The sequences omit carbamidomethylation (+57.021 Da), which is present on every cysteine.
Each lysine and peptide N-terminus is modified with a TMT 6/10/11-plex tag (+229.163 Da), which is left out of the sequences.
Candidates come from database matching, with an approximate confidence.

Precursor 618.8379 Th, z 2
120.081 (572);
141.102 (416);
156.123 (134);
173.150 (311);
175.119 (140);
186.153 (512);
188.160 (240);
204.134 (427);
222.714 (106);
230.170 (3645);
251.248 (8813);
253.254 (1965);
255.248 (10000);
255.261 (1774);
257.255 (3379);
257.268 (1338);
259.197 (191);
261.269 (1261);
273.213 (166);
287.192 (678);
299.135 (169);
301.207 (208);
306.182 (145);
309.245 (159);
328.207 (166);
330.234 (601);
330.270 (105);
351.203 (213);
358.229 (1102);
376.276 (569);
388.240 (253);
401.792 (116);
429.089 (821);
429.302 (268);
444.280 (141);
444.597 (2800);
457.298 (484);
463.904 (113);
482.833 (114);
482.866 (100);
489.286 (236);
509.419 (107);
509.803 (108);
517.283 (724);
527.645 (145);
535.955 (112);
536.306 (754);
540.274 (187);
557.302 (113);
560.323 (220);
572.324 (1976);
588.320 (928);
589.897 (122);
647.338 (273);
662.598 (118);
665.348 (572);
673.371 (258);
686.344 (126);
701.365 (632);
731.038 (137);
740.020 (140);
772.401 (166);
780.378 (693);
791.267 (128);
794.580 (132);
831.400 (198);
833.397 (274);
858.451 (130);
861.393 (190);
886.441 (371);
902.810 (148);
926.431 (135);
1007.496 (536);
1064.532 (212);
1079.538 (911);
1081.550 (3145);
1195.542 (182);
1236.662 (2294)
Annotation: 230.17 whole tag; 1236.66 p; 572.32 b4; 358.23 b2; 536.31 y2; 780.38 y4; 287.19 b1; 701.37 b5; 330.23 a2; 665.35 y3; 376.28 y1; 457.30 b3; 833.40 a6; 647.34 y3-H2O; 429.30 a3; 673.37 a5; 259.20 a1; 861.39 b6
Possible identities: {"GAVDECK": "medium"}

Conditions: Species sampled: Cyprinodon variegatus. Sample conditions: run type: fraction series; material: liver; sex: male; TMT mix: 5 ethinyl estradiol 100 ng/L pools and 5 solvent control (DMSO) pools; time: 7 days exposure. The proteins were cleaved with trypsin. Spectra from LTQ Orbitrap Elite.